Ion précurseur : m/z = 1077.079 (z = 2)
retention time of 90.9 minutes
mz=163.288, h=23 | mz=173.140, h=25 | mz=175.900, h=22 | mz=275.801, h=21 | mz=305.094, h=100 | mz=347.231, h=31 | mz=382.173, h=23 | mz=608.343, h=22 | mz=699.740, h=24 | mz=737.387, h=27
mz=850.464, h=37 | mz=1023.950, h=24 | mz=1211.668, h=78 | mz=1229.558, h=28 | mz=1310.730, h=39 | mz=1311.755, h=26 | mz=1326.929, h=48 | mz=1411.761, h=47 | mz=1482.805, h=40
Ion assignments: 347.231 -> y3+ +SLK | 608.343 -> y5+ +NF | 737.387 -> y6+ +E | 850.464 -> y7+ +L | 1211.668 -> y10+ +FTI | 1310.730 -> y11+ +V | 1411.761 -> y12+ +T | 1482.805 -> y13+ +A | 382.173 -> b5-H2O+
Plausible peptides:
#1 SAPSGGTLATVFTILENFSLK, probability 90%
Formula: C98H157N23O31 | Monoisotopic mass: 2152.1416 Da | Protein: Saccharopine dehydrogenase NADP binding domain-containing protein (SMACR_01991, A0A8S8ZK40) | Order not fixed by the main ion series: S1-L8, F12-I14, N17-F18, S19-K21

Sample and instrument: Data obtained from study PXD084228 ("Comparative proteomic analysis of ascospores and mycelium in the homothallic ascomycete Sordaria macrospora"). The sample analysed here came from Sordaria macrospora. Sample conditions: genotype: wild type; medium: SWG medium. Enzymatic digestion was performed using trypsin. Fragment spectra were generated by HCD and measured on Q Exactive HF.